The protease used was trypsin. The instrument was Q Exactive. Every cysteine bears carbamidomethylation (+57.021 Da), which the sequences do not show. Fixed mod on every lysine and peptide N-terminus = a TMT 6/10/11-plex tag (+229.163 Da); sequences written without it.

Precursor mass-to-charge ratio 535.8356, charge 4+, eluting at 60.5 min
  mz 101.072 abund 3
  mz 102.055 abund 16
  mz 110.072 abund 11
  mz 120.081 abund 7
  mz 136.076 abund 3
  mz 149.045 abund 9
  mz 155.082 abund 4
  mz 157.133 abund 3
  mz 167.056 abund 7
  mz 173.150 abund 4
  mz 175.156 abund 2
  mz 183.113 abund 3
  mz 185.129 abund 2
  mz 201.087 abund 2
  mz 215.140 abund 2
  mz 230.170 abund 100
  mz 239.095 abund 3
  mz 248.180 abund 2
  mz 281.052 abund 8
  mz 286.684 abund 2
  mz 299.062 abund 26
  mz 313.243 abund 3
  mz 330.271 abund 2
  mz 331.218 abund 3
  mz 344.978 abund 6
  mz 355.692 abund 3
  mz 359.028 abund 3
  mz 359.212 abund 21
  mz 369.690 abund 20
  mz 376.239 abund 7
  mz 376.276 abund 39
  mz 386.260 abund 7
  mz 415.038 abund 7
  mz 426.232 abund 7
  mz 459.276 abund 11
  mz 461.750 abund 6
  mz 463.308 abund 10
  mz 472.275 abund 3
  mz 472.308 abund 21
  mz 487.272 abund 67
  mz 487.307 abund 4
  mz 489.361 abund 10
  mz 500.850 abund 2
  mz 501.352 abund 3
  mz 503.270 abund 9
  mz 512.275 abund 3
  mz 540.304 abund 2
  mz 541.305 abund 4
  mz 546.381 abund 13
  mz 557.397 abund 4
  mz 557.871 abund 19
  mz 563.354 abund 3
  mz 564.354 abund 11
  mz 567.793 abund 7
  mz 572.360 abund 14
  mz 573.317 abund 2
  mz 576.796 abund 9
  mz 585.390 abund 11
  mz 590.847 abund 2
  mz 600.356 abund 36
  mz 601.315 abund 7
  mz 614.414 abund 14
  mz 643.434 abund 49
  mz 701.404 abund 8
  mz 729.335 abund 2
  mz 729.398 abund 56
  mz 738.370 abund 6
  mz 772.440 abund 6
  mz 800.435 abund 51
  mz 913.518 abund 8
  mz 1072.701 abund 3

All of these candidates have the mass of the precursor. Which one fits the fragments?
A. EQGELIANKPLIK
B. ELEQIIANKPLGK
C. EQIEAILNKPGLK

Candidate C. Tally of matched b and y ions: 4 for A, 7 for B and 13 for C.

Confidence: secure, 99%
Matched peaks: cleaved tag at 230.170 | b2 at 487.272 | b4 at 729.398 | b5 at 800.435 | y4 at 643.434 | y1 at 376.276 | b3 at 600.356 | NK internal at 472.308 | b1 at 359.212 | y6^2+ at 557.871 | immonium E at 102.055 | y7^2+ at 614.414 | a3 at 572.360 | y3 at 546.381 | a2 at 459.276 | LNK internal at 585.390 | y2 at 489.361 | a4 at 701.404 | b6 at 913.518 | a5 at 772.440 | PG internal at 155.082 | a1 at 331.218 | AI-CO internal at 157.133 | y5^2+ M+1 at 501.352 | immonium Q at 101.072 | EA internal at 201.087 | y5^2+ at 500.850 | AI internal at 185.129